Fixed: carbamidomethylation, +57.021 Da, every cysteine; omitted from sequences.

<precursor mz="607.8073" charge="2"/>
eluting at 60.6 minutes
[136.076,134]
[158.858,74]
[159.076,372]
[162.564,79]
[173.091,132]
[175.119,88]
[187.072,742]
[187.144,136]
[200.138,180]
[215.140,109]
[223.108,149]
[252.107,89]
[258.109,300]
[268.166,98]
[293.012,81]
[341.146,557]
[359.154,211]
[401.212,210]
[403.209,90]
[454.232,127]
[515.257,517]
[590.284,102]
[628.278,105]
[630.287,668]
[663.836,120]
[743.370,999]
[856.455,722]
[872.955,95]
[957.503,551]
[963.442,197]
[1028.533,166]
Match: DAATLIDNPER [almost certain, 99%]
Chemical formula: C50H83N15O20; Precursor mass error: +5.1 ppm; Bonds covered: 8 of 10
Peaks accounted for:
  159.076 a2
  173.091 AT internal
  175.119 y1
  187.072 b2
  187.144 TL-CO internal
  215.140 TL internal
  258.109 b3
  341.146 b4-H2O
  359.154 b4
  401.212 y3
  454.232 b5-H2O
  515.257 y4
  630.287 y5
  743.370 y6
  856.455 y7
  957.503 y8
  1028.533 y9

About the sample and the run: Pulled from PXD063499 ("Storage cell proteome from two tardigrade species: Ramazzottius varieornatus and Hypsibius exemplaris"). Species listed for the study: Ramazzottius varieornatus and Hypsibius exemplaris. Conditions of this sample: material: storage cells; treatment: starved 48 h. Protease for the digest: trypsin. Recorded with HCD fragmentation (instrument: Orbitrap Exploris 480).